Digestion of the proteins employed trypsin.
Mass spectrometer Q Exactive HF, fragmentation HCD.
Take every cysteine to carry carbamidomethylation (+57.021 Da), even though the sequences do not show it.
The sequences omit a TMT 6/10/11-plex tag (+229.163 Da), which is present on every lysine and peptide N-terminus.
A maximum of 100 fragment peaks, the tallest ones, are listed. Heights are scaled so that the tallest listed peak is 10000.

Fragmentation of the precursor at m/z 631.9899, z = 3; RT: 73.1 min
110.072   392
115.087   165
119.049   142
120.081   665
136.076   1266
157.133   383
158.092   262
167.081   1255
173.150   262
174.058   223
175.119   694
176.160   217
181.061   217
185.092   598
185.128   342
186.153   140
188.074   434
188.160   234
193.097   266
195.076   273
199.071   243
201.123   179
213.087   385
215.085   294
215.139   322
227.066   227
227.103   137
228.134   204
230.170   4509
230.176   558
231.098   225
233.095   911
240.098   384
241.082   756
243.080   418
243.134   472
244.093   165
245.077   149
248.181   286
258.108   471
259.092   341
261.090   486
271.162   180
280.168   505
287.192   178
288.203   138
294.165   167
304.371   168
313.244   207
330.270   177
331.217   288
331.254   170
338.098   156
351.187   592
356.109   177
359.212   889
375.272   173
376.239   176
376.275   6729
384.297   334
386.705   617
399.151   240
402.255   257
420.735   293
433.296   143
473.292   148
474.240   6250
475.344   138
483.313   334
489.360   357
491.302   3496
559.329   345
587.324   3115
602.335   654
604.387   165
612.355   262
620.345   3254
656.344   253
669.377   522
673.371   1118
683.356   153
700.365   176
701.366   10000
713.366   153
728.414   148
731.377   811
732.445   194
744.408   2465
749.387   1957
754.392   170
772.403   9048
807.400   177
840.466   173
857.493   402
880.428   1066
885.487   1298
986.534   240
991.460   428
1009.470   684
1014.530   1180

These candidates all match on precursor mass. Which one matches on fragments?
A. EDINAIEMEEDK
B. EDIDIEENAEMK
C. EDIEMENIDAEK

Final answer: A, EDINAIEMEEDK.

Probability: 0.99
Identified fragments: [(701.37, "b4"), (772.40, "b5"), (376.28, "y1"), (474.24, "b2"), (230.17, "cleaved tag"), (491.30, "y2"), (620.35, "y3"), (587.32, "b3"), (744.41, "a5"), (749.39, "y4"), (885.49, "b6"), (1014.53, "b7"), (673.37, "a4"), (880.43, "y5"), (233.10, "internal EM-CO"), (359.21, "b1"), (731.38, "y4-H2O"), (241.08, "internal EE-H2O"), (1009.47, "y6"), (602.34, "y3-H2O"), (261.09, "internal EM"), (243.13, "internal IE"), (991.46, "y6-H2O"), (243.08, "internal EM-H2O"), (857.49, "a6"), (157.13, "internal AI-CO"), (559.33, "a3"), (185.13, "internal AI"), (259.09, "internal EE"), (215.14, "internal IE-CO"), (331.22, "a1"), (986.53, "a7"), (227.07, "internal ED-H2O"), (231.10, "internal EE-CO"), (228.13, "internal IN"), (754.39, "b5-H2O"), (683.36, "b4-H2O"), (245.08, "internal ED"), (473.29, "y2-H2O")]
Probable second peptide in the scan: GPVEGYEENEEFLR (3+, m/z 632.98): y1 175.12, y2 288.20, b3 483.31, b4 612.36, b5 669.38, y6 807.40